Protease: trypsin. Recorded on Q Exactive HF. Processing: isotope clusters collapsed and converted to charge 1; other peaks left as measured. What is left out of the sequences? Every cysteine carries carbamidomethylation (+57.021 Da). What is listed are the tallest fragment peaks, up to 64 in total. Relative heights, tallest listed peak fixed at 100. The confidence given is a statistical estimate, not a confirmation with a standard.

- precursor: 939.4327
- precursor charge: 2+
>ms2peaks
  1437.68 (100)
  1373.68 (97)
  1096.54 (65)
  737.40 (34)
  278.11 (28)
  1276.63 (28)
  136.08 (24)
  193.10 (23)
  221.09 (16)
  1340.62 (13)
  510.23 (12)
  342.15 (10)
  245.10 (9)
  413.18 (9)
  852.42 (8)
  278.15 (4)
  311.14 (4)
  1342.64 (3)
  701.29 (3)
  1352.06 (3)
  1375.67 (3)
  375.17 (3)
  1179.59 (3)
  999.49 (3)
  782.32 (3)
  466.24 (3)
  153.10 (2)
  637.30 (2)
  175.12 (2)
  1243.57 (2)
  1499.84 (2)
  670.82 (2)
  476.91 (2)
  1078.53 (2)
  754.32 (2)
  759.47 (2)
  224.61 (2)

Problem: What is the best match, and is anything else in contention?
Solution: GYGYPPM[+15.9949]PFDGTLFGSR, 99%

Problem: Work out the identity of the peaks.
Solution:
175.12,y1 +R
466.24,y4 +FGS
737.40,y7 +GTL
852.42,y8 +D
999.49,y9 +F
1096.54,y10 +P
1243.57,y11 +M[+15.9949]
1340.62,y12 +P
670.82,y12²⁺
1437.68,y13 +P
221.09,b2 +GY
278.11,b3 +G
782.32,b7
1078.53,y10-H2O
1179.59,y11-CH4SO
1276.63,y12-CH4SO
1373.68,y13-CH4SO
193.10,a2
245.10,int. PM[+15.9949]
342.15,int. PPM[+15.9949]
701.29,int. PPM[+15.9949]PFD
136.08,imm(Y)

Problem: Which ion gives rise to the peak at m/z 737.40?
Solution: The peak at m/z 737.40 comes from y7, that is, the last 7 residues (GTLFGSR), charge 1+.